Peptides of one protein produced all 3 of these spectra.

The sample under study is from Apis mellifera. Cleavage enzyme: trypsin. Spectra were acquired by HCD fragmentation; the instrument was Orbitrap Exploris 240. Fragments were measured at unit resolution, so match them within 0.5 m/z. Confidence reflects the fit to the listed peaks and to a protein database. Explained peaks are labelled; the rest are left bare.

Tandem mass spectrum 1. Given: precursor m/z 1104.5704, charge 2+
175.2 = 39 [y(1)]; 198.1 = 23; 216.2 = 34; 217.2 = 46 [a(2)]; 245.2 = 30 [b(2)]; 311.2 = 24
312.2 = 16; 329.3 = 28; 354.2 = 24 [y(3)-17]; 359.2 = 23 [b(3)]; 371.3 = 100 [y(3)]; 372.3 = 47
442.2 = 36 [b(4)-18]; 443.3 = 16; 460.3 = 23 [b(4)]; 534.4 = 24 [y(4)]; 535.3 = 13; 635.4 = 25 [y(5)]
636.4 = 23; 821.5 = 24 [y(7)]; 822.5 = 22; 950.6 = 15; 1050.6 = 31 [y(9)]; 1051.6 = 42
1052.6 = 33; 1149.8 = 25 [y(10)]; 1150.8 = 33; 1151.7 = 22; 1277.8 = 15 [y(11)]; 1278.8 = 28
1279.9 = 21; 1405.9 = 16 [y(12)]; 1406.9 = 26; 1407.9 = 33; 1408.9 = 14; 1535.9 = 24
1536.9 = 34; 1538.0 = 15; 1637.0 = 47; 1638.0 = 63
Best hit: MINTLTEQQVTQSVTYPVR (99%)

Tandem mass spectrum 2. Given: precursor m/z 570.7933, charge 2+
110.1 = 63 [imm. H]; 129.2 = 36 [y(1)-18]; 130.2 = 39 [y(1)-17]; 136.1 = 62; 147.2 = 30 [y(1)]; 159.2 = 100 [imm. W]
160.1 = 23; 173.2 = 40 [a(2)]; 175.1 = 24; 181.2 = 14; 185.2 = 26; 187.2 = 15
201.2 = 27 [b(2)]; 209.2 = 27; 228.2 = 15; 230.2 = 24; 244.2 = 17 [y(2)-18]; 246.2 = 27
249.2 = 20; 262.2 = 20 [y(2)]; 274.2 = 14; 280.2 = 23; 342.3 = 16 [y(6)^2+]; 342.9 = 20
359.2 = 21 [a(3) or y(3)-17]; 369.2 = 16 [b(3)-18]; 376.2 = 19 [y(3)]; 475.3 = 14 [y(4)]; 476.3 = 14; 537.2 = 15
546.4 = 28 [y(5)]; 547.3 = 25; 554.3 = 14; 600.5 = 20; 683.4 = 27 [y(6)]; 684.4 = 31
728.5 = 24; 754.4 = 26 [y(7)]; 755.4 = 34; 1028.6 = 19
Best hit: ISWAHAVNDK (99%)

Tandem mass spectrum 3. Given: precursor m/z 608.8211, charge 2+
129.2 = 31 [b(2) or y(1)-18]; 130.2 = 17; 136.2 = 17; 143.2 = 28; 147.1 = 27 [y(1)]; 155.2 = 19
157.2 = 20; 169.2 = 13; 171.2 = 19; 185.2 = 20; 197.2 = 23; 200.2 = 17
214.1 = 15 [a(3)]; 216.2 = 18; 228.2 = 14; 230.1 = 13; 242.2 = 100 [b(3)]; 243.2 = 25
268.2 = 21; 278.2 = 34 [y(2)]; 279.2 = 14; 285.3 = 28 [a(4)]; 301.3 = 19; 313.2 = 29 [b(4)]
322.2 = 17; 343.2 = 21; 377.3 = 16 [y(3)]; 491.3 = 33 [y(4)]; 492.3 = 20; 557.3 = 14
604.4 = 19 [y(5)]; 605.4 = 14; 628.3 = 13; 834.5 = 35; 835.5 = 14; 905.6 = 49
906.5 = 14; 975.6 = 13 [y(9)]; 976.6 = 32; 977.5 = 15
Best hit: AGLAANDINVMK (99%)

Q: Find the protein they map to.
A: Protein FAM151B isoform X1 (LOC725548, A0A7M7L1B9).

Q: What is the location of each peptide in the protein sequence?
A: ISWAHAVNDK (43-52), MINTLTEQQVTQSVTYPVR (208-226), AGLAANDINVMK (227-238).

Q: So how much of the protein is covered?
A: The coverage comes to 41 of 323 residues, or 13%.